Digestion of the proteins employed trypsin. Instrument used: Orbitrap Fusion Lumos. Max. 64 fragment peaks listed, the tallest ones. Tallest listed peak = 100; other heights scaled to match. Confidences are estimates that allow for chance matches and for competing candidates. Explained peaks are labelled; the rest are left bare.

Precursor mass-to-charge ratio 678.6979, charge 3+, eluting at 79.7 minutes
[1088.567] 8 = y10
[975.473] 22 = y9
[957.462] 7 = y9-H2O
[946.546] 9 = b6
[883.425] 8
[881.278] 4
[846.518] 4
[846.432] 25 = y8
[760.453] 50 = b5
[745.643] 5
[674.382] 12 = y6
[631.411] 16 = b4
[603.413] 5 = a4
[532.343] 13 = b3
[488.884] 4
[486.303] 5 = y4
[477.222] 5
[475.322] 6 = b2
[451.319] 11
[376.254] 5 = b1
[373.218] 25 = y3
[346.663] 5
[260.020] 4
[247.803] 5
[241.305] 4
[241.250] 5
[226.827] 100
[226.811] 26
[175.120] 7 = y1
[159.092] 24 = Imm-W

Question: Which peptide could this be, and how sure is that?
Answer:
* (tmtpro)-AVGVEWLEGDSTIPTR, 0.99

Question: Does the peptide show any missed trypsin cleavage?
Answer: None present.

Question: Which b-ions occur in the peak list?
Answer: b1, b2, b3, b4, b5 and b6.